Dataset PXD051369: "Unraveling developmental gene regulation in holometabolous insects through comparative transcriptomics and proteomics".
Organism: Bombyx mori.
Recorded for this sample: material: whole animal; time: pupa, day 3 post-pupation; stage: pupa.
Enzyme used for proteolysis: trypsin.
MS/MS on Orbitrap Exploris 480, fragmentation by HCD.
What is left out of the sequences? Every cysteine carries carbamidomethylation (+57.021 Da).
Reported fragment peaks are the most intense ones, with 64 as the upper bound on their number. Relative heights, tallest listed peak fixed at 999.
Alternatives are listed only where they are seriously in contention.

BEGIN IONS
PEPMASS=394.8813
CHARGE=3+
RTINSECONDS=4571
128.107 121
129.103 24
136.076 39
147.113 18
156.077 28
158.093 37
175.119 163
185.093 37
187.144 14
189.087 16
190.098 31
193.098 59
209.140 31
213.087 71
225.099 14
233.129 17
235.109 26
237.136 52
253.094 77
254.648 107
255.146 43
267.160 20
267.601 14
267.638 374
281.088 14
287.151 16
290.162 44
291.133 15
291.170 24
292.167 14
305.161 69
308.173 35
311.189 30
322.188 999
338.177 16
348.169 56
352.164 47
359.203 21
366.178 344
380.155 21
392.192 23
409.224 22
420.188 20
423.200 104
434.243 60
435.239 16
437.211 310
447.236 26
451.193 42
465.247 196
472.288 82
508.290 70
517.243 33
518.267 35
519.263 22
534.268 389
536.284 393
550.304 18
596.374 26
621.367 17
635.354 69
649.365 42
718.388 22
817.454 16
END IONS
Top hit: LDHVALPDFR [confident]
PTMs: none
Theoretical neutral mass: 1181.6193 Da
Precursor error: +2.3 ppm
Bond coverage: 7 of 9
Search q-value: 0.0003
Source protein: Aminopeptidase (101736750, I3VR76)
Protein positions: 288-297
Precursor neutral mass: 1181.622 Da
Fragment ions:
158.09 y1-NH3
175.12 y1
185.09 int. PD-CO
209.14 int. HV-CO
213.09 int. PD
225.10 int. DH-CO
233.13 b4++
237.14 int. HV
253.09 int. DH
267.64 y4++
305.16 y2-NH3
308.17 int. HVA
322.19 y2
348.17 b3-H2O
352.16 int. DHV
366.18 b3
420.19 y3-NH3
423.20 int. DHVA
437.21 y3
447.24 b4-H2O
465.25 b4
508.29 a5
517.24 y4-NH3
534.27 y4
536.28 b5
649.37 b6
718.39 y6
817.45 y7